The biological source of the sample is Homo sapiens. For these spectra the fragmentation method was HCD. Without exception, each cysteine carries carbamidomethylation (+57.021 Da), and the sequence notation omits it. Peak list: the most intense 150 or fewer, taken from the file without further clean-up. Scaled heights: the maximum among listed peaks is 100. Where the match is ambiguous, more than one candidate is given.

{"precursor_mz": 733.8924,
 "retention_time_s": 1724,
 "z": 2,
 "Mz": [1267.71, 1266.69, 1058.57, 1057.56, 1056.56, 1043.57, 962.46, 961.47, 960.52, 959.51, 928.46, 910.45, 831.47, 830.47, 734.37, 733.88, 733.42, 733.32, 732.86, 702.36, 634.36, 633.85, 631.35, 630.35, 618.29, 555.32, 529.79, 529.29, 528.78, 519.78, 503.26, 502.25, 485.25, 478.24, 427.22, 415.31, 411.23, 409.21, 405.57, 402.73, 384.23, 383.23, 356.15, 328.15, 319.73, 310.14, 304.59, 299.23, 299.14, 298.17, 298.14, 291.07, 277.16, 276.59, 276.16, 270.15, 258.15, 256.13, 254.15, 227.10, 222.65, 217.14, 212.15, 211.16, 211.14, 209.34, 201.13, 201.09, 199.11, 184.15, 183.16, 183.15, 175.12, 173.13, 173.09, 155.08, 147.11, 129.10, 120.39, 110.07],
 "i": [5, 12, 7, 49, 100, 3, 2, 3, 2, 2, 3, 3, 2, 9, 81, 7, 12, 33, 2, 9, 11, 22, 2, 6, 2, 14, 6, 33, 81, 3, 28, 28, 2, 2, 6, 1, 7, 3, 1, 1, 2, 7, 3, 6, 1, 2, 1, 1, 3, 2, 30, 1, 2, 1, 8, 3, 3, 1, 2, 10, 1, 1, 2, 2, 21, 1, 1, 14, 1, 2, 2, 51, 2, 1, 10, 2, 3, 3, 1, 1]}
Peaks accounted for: [(147.11, "y1 +K"), (276.16, "y2 +E"), (502.25, "y4 +PE"), (630.35, "y5 +K"), (830.47, "y7 +TV"), (959.51, "y8 +E"), (1056.56, "y9 +P"), (528.78, "y9(2+)"), (1266.69, "y11 +PI"), (633.85, "y11(2+)"), (201.09, "b2 +AE"), (298.14, "b3 +P"), (411.23, "b4 +I"), (129.10, "y1-H2O"), (258.15, "y2-H2O"), (519.78, "y9-H2O(2+)"), (173.09, "a2"), (270.15, "a3"), (383.23, "a4"), (173.13, "int(TV-CO)"), (183.15, "int(PI-CO)"), (199.11, "int(EP-CO)"), (201.13, "int(TV)"), (211.14, "int(PI)"), (227.10, "int(EP)"), (310.14, "int(PET-H2O)"), (328.15, "int(PET)"), (356.15, "int(PEE)"), (427.22, "int(PETV)"), (555.32, "int(PETVK)"), (184.15, "int(PI-CO) 13C"), (212.15, "int(PI) 13C"), (277.16, "y2 13C"), (299.14, "b3 13C"), (384.23, "a4 13C"), (529.29, "y9(2+) 13C"), (529.79, "y9(2+) 13C2"), (634.36, "y11(2+) 13C"), (831.47, "y7 13C"), (1057.56, "y9 13C"), (1058.57, "y9 13C2")]
Proposed peptides:
#1 AEPIPETVKPEEK (0.99)
Modified residues: none | Molecular formula: C65H107N15O23 | Share of listed intensity explained: 71% | Species: Homo sapiens | Precursor neutral mass: 1465.770 Da